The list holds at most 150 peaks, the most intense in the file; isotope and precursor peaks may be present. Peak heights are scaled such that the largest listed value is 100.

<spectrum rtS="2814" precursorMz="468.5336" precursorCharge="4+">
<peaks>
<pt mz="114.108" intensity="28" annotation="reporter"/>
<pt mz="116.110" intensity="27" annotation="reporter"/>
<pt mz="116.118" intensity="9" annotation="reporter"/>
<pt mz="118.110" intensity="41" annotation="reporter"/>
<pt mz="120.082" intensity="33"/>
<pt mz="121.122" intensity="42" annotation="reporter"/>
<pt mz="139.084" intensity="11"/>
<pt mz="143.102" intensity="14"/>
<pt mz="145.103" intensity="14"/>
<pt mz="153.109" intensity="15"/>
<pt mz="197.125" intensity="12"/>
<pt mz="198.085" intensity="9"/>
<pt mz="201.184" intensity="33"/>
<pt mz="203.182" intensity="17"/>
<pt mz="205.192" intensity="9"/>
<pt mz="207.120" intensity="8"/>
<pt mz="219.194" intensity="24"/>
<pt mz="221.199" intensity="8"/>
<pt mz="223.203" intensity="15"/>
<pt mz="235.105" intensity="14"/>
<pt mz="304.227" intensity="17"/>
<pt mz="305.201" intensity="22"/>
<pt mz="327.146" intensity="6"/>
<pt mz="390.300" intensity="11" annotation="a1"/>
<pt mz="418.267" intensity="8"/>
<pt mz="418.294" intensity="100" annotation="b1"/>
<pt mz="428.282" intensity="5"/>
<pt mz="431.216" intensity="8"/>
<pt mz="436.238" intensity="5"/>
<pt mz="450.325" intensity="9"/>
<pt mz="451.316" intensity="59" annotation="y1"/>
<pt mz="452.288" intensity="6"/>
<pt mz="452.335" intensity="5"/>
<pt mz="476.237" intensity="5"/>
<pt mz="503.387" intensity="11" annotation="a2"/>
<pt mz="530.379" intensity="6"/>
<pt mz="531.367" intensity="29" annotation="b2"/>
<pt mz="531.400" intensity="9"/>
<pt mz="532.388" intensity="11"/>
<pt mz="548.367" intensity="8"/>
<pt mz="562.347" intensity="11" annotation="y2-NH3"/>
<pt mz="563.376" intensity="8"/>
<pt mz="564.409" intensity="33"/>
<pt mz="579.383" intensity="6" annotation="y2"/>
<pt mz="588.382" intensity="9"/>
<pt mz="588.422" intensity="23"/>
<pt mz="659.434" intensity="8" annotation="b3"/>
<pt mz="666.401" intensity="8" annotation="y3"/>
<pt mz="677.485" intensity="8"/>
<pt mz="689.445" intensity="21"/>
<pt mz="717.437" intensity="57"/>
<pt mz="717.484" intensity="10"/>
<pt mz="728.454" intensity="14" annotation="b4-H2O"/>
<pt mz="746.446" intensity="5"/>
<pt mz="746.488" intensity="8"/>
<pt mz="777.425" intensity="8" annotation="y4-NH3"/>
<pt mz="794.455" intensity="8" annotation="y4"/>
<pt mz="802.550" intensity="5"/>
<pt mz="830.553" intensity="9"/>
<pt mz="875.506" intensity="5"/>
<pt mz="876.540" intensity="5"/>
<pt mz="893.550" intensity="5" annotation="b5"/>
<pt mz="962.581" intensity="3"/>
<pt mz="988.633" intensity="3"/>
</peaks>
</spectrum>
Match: [+304.2054]-LLQSFLAQSQK[+304.2054] (99%)
Mods: an iTRAQ 8-plex tag on the N-terminus and an iTRAQ 8-plex tag on K11 | Chemical formula: C71[13C]14H143N21[15N]2O23 | Calculated mass: 1870.1138 Da | Precursor error: -4.5 ppm | Matched intensity: 42% | Backbone bonds with an ion: 8 of 10 | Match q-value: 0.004

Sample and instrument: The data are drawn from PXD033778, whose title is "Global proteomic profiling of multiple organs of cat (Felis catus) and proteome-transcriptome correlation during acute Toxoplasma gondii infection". The analysed material came from Felis catus. Tissue lysed in urea/thiourea, trypsin digestion, 8-plex iTRAQ labelling, SCX into 20 fractions, nanoLC on C18, TripleTOF 5600 data-dependent acquisition. Proteolysis: trypsin. MS instrument: TripleTOF 5600.